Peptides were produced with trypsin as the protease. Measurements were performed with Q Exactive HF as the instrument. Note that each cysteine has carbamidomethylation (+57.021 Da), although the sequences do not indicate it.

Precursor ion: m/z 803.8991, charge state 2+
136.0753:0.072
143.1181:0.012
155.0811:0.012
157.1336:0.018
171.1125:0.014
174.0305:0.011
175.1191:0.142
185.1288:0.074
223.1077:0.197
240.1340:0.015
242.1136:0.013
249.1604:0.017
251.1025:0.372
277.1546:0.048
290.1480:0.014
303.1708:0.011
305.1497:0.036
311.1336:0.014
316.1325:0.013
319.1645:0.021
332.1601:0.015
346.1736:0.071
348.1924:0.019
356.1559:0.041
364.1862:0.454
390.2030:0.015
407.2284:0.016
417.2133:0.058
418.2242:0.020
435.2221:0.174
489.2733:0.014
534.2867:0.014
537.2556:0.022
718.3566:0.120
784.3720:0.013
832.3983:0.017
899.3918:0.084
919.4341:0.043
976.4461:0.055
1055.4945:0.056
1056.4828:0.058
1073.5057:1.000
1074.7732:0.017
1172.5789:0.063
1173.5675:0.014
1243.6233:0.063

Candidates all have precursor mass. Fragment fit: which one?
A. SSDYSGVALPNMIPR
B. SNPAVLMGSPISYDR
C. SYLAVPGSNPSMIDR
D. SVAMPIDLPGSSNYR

Pick C, SYLAVPGSNPSMIDR. Matched b and y fragment ions: 1 for A, 2 for B, 14 for C and 1 for D.

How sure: almost certain, 99%
Identified fragments:
m/z 175.1191: y1 +R
m/z 290.1480: y2 +D
m/z 718.3566: y6
m/z 832.3983: y7 +N
m/z 919.4341: y8 +S
m/z 976.4461: y9 +G
m/z 537.2556: y10++ +P
m/z 1172.5789: y11 +V
m/z 1243.6233: y12 +A
m/z 251.1025: b2 +SY
m/z 364.1862: b3 +L
m/z 435.2221: b4 +A
m/z 534.2867: b5 +V
m/z 1073.5057: b11
m/z 1055.4945: y10-H2O
m/z 346.1736: b3-H2O
m/z 417.2133: b4-H2O
m/z 1056.4828: b11-NH3
m/z 223.1077: a2
m/z 407.2284: a4
m/z 143.1181: internal AV-CO
m/z 155.0811: internal PG
m/z 157.1336: internal LA-CO
m/z 171.1125: internal AV
m/z 185.1288: internal LA
m/z 242.1136: internal PGS
m/z 249.1604: internal YL-CO
m/z 277.1546: internal YL
m/z 316.1325: internal PSM
m/z 348.1924: internal YLA
m/z 356.1559: internal PGSN
m/z 136.0753: Y immonium